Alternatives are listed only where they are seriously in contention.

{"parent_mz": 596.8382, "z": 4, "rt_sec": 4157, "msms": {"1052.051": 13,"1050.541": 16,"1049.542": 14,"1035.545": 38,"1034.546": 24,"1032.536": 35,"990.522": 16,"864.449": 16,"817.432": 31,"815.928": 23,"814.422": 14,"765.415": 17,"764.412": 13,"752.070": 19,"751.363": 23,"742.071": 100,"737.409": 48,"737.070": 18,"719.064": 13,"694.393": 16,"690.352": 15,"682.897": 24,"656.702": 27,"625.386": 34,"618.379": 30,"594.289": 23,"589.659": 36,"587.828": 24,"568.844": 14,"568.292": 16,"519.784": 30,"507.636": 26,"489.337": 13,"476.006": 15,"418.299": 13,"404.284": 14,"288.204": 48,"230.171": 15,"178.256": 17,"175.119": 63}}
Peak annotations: y1 +R 175.119; y7++ 568.844; y8++ +L 625.386; y9++ +D 682.897; y10+++ +R 507.636; y12+++ +MD 589.659; b1 +(tmtpro)-L 418.299; b2 +A 489.337; b3 +E 618.379; b5 +MD 864.449; b7++ +RD 568.292; b9++ +LM 690.352; b12+++ +VGK(tmtpro) 656.702; b13+++ +L 694.393; b14+++ +E 737.409
Suggested sequence: (tmtpro)-LAEMDRDLMVGK(tmtpro)LER
Match confidence: 99%
Precursor error: +1.0 ppm
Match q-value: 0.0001
Observed mass: 2383.324 Da

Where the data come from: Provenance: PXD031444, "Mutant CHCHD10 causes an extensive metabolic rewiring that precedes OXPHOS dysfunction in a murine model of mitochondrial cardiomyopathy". The sample analysed here came from Mus musculus. Experimental condition: material: heart. Protease used: trypsin. MS/MS on Orbitrap Fusion Lumos, fragmentation by HCD.